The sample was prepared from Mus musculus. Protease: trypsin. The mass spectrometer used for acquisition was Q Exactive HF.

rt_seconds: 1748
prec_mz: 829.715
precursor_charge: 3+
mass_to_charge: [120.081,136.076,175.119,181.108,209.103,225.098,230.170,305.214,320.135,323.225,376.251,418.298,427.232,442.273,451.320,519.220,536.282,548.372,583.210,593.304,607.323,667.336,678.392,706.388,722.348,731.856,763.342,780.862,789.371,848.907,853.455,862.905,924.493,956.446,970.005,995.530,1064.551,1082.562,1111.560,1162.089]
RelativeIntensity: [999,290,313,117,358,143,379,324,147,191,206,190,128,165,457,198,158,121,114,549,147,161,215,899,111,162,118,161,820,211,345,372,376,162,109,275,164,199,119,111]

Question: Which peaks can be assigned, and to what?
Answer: 519.22 y(4), 763.34 y(6) +PF, 376.25 b(1) +[TMTpro]-A, 536.28 b(2) +C[Carbamidomethyl], 593.30 b(3) +G, 706.39 b(4) +L, 853.46 b(5) +F, 924.49 b(6) +A, 995.53 b(7) +A, 1082.56 b(8) +S, 667.34 b(10)++ +HN, 731.86 b(11)++ +E, 789.37 b(12)++ +D, 862.91 b(13)++ +F, 1064.55 b(8)-H2O, 780.86 b(12)-NH3++, 678.39 a(4), 181.11 HA-CO internal, 209.10 HA internal, 225.10 SH internal, 120.08 imm F, 136.08 imm Y, 305.21 cleaved tag

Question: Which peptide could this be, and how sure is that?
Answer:
- [TMTpro]-AC[Carbamidomethyl]GLFAASHNEDFPFHAEY (99%)

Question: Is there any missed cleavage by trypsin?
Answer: Zero.